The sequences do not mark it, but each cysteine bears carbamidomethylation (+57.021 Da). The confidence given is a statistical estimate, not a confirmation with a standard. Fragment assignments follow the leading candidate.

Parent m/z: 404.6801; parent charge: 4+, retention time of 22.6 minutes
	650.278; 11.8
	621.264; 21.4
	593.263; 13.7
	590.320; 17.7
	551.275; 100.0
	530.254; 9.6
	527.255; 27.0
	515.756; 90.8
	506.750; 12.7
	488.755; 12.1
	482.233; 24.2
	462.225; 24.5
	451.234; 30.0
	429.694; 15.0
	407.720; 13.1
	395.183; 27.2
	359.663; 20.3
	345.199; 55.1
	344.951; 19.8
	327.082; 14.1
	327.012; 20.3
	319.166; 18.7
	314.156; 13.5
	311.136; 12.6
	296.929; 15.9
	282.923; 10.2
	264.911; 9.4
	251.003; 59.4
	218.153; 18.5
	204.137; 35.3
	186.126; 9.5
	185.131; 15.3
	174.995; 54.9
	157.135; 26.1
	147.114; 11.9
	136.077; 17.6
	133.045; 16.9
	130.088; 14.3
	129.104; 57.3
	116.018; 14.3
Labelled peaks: 147.114 y1, 204.137 y2, 319.166 y3, 482.233 y4, 621.264 b5, 311.136 b5++, 359.663 b6++, 395.183 b7++, 129.104 y1-H2O, 130.088 y1-NH3, 186.126 y2-H2O, 593.263 y5-NH3, 133.045 C(cam) immonium, 136.077 Y immonium
Top hit: SHHVCPACGQYDGK (99%)
PTMs: only the fixed ones; Intensity explained: 30%; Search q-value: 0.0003; Precursor neutral mass: 1614.691 Da

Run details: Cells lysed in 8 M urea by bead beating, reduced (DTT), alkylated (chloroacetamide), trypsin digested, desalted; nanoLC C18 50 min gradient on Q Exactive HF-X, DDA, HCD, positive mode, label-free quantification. Sample details: material: bacterial cells; medium: meat simulation medium; time: exponential growth phase. The proteins had been digested by trypsin. For these measurements the instrument was Q Exactive HF-X and fragmentation was done by HCD.